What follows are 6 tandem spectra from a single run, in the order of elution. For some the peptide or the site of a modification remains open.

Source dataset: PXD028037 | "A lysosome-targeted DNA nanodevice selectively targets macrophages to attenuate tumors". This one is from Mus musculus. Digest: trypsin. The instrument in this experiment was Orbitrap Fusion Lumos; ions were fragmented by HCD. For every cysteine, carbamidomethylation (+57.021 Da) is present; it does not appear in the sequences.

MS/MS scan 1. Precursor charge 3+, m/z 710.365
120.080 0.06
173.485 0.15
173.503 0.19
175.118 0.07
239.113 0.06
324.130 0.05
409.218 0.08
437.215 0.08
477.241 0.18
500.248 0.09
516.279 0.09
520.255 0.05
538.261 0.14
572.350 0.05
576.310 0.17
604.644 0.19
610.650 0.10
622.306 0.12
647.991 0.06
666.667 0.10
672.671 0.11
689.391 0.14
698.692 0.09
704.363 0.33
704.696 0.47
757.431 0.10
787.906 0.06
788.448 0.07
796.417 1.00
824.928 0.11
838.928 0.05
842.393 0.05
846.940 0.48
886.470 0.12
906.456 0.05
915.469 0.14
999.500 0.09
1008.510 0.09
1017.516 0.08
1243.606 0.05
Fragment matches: none made
Best hit: none found
Observed mass: 2128.073 Da

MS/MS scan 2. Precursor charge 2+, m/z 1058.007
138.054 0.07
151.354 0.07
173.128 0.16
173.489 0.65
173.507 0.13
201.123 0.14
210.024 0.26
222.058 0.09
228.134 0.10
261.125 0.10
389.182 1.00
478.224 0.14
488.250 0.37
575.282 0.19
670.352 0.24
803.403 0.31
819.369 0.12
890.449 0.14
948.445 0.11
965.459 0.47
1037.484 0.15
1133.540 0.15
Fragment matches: none made
Best hit: no confident match
Observed mass: 2113.999 Da

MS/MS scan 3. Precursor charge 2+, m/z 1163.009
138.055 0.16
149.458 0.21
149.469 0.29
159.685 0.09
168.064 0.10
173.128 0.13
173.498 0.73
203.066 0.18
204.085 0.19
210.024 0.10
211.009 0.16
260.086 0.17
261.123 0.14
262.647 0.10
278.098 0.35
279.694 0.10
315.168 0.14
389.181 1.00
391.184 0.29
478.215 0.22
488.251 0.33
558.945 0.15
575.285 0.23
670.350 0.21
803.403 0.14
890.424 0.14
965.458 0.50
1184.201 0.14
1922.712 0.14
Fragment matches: none made
Best hit: unidentified
Observed mass: 2324.003 Da

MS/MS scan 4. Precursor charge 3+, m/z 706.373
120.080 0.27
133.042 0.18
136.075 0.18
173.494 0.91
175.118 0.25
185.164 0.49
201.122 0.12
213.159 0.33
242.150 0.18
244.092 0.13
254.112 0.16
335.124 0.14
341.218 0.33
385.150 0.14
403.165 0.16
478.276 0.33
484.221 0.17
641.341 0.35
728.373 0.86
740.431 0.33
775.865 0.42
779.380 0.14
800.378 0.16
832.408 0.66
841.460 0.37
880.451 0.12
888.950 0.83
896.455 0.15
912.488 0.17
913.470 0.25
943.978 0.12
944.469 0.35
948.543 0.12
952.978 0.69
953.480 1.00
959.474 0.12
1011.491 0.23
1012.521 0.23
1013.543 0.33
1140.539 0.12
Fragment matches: 832.408 y(15)^2+ | 888.950 y(16)^2+ +L | 952.978 y(17)^2+ +Q | 213.159 b(2) +VL | 341.218 b(3) +Q | 943.978 y(17)-H2O^2+ | 944.469 y(17)-NH3^2+ | 912.488 b(8)-NH3 | 185.164 a(2) | 953.480 y(17)^2+ 13C
Best hit: VLQLM[+15.9949]NLTDSRLAQAGNEK, probability 0.60; none of these, probability 0.40
Observed mass: 2116.097 Da

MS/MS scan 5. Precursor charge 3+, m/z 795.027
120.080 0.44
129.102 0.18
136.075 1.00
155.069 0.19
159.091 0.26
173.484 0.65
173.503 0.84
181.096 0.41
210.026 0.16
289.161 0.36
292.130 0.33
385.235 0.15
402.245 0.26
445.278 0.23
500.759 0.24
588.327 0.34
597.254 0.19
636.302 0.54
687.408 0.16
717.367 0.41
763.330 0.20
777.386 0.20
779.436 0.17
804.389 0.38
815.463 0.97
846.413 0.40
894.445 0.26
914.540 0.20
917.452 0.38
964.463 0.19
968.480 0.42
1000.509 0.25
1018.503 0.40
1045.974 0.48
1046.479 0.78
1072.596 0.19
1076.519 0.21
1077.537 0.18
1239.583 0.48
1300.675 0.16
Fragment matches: none made
Best hit: unassigned
Observed mass: 2382.059 Da

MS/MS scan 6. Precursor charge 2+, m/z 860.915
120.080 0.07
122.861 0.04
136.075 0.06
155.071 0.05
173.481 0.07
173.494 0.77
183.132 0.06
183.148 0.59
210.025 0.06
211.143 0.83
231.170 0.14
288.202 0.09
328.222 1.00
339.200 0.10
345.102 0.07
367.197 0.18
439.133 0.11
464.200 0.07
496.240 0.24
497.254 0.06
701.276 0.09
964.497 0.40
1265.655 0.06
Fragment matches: none made
Best hit: unknown
Observed mass: 1719.815 Da